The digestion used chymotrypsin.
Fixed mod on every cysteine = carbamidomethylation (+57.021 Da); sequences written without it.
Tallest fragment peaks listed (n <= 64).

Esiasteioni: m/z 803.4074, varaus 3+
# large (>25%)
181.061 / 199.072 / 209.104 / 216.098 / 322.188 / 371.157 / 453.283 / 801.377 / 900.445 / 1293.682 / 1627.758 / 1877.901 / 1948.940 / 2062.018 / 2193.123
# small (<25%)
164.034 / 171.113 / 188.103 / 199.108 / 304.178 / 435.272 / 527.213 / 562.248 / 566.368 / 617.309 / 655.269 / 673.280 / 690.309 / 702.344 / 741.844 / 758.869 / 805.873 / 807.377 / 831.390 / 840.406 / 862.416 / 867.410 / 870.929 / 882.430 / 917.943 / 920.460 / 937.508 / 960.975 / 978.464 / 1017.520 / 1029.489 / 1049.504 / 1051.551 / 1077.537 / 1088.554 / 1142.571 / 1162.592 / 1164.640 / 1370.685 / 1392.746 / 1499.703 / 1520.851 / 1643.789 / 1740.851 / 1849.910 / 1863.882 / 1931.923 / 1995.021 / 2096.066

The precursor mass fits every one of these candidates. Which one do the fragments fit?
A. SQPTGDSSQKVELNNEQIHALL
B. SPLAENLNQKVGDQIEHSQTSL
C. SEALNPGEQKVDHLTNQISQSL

It's A: SQPTGDSSQKVELNNEQIHALL. Matched b and y fragment ions: 14 for A, 1 for B and 2 for C.

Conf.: 99%
Marked peaks: 188.103 is a2, 199.072 is b2-NH3, 216.098 is b2, 322.188 is internal-IHA, 371.157 is internal-PTGD, 435.272 is y4-H2O, 453.283 is y4, 566.368 is y5, 655.269 is b7-H2O, 673.280 is b7, 937.508 is y8, 978.464 is b18++, 1051.551 is y9, 1088.554 is y20-NH3++, 1164.640 is y10, 1293.682 is y11, 1392.746 is y12, 1520.851 is y13, 1995.021 is y18, 2096.066 is y19, 2193.123 is y20